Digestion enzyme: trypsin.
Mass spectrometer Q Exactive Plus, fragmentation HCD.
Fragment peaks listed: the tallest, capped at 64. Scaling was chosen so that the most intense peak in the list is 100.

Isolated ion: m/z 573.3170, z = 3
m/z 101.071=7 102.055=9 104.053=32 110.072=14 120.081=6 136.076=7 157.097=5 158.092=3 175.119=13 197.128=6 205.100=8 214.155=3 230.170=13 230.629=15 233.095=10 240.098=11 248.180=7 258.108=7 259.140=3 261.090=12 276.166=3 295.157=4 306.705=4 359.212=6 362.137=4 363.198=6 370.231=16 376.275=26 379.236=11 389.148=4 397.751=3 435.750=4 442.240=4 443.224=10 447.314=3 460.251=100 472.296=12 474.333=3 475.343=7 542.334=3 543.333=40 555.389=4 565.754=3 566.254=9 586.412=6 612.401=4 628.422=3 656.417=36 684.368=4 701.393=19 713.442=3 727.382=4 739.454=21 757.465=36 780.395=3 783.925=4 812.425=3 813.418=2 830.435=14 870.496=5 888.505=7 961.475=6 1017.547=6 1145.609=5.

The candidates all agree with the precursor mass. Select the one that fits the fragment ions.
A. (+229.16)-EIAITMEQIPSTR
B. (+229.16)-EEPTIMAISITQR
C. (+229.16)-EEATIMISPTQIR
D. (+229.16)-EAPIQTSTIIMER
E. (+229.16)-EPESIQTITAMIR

The answer is A. Count the b and y ions that match: 16 for A, 3 for B, 4 for C, 2 for D and 2 for E.

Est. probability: 99%
Identified fragments: imm. Q (101.071), imm. E (102.055), imm. M (104.053), y1-NH3 (158.092), y1 (175.119), int(TM-CO) (205.100), tag ion (230.170), y4++ (230.629), int(TM) (233.095), int(EQ-H2O) (240.098), int(EQ) (258.108), y2-NH3 (259.140), int(ME) (261.090), y2 (276.166), b1 (359.212), int(TME) (362.137), y3 (363.198), int(MEQ) (389.148), y4-H2O (442.240), y4-NH3 (443.224), y4 (460.251), b2 (472.296), b3 (543.333), a4 (628.422), b4 (656.417), y6-NH3 (684.368), y6 (701.393), b5-H2O (739.454), b5 (757.465), y7-H2O (812.425), y7 (830.435), b6-H2O (870.496), b6 (888.505), y8 (961.475), b7 (1017.547), b8 (1145.609)